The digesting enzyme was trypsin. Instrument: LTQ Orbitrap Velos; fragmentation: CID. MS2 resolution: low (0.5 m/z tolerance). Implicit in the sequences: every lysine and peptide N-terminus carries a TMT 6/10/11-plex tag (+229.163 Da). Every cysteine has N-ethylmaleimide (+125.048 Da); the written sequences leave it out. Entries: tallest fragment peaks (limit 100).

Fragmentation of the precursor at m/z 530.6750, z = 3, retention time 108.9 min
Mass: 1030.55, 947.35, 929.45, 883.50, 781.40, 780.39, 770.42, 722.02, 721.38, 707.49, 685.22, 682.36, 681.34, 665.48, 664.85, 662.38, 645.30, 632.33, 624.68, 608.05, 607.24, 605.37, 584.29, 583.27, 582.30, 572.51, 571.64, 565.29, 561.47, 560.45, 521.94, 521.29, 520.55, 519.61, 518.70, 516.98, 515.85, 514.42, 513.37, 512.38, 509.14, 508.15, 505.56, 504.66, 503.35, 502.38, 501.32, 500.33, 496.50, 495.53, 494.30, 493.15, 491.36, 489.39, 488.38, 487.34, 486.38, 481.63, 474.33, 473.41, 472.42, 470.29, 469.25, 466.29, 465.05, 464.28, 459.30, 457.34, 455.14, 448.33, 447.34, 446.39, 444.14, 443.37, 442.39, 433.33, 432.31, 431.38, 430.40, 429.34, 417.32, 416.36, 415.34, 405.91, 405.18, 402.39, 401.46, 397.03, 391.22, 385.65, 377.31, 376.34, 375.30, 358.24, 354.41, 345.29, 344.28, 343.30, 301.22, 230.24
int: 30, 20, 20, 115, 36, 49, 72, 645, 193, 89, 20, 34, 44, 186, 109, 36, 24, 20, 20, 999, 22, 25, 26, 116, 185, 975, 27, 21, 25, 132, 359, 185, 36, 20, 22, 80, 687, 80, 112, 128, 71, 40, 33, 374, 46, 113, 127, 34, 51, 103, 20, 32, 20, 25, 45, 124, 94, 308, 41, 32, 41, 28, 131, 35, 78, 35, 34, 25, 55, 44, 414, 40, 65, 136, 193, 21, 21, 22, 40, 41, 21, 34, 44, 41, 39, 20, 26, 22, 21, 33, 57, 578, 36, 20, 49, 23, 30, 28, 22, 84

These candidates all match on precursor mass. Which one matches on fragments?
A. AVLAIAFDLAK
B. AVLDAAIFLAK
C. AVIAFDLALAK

Option B: AVLDAAIFLAK. The number of matched b and y ions is 9 for A, 13 for B and 10 for C.

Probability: 99%
Interpreted peaks:
* 301.22 = b1
* 358.24 = y1-H2O
* 376.34 = y1
* 377.31 = y1 13C
* 429.34 = y2-H2O
* 442.39 = b7^2+
* 447.34 = y2
* 448.33 = y2 13C
* 481.63 = y7^2+
* 515.85 = b8^2+
* 560.45 = y3
* 561.47 = y3 13C
* 572.51 = b9^2+
* 608.05 = b10^2+
* 707.49 = y4
* 770.42 = b6
* 883.50 = b7
* 1030.55 = b8